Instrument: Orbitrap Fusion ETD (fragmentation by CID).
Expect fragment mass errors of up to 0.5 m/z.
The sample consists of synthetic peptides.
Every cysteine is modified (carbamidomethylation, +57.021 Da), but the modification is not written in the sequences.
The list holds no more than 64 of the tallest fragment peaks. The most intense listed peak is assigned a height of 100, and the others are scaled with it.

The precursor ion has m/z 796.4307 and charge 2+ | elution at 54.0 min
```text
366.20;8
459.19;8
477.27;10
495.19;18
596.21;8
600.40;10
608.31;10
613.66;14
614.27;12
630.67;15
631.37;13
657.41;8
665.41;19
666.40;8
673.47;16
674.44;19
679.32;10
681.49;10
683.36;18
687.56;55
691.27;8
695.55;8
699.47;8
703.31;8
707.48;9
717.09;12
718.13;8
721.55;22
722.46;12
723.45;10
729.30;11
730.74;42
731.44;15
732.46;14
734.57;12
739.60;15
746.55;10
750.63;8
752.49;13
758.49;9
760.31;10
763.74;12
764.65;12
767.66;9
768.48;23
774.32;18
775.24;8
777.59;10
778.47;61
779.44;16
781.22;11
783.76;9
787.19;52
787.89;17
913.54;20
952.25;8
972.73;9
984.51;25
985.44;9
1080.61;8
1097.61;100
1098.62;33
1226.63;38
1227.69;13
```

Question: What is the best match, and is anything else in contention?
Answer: GPLQFRDVAIEFSL 99%

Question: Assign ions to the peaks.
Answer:
mz,ion
1097.61,b(10)
778.47,y(7)
687.56,b(12)^2
787.19,prec-H2O^2
730.74,b(13)^2
1226.63,b(11)
1098.62,b(10) 13C
984.51,b(9)
913.54,b(8)
495.19,y(4)
779.44,y(7) 13C
1227.69,b(11) 13C
679.32,y(6)
477.27,y(4)-H2O
608.31,y(5)
985.44,b(9) 13C
1080.61,b(10)-NH3
366.20,y(3)
699.47,b(6)

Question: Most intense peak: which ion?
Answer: mz=1097.61; ion=b(10); description=the first 10 residues (GPLQFRDVAI), charge 1+